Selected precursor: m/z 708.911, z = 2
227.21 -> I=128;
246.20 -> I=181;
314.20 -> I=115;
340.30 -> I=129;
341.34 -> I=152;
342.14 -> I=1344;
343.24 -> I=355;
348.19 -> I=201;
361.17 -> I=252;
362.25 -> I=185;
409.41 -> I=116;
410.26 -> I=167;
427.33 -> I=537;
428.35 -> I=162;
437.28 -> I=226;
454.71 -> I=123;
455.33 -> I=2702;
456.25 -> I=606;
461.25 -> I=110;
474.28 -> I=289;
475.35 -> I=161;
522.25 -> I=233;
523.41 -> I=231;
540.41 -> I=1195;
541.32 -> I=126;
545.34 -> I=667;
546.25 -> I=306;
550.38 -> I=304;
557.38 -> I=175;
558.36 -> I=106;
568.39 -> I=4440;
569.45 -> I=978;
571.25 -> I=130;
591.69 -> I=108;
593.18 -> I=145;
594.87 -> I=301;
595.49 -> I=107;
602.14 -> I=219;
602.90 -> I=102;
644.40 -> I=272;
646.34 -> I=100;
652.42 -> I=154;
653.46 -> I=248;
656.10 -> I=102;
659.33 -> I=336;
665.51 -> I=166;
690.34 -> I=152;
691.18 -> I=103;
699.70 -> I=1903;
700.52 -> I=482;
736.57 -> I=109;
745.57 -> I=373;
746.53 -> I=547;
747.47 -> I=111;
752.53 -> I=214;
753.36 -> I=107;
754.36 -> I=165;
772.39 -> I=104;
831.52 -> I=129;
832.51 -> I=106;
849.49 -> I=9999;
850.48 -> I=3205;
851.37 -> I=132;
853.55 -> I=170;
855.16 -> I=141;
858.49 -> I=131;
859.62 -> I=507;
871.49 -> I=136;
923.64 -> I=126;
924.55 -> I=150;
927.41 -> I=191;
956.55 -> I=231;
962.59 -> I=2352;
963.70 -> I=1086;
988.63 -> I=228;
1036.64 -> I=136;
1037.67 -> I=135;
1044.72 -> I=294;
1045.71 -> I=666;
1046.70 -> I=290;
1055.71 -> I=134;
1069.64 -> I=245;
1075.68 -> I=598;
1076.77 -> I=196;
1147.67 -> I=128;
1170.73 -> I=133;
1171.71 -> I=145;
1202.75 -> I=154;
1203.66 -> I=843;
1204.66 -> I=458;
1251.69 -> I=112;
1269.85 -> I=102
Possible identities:
* IDILLPYQINSK (0.99)
Modified residues: none
Calculated monoisotopic mass: 1415.8024 Da
Cleavages seen: 7 of 11
Neutral mass: 1415.807 Da
Order not fixed by the main ion series: I1-D2, Y7-Q8, N10-K12
Fragment assignments: 849.49 is y7, 568.39 is b5, 850.48 is y7 iso1, 455.33 is b4, 962.59 is y8, 699.70 is precursor-H2O^2+, 342.14 is b3, 540.41 is a5, 963.70 is y8 iso1, 569.45 is b5 iso1, 456.25 is b4 iso1, 1075.68 is y9, 427.33 is a4, 550.38 is b5-H2O, 594.87 is y10^2+, 1069.64 is b9, 956.55 is b8, 437.28 is b4-H2O, 752.53 is y6, 348.19 is y3, 1076.77 is y9 iso1, 753.36 is y6 iso1

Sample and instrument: The sample material stems from Cutibacterium granulosum DSM 20700. Proteolytic enzyme: trypsin. Instrument: Orbitrap Fusion Lumos, CID. MS2 resolution: low (0.5 m/z tolerance).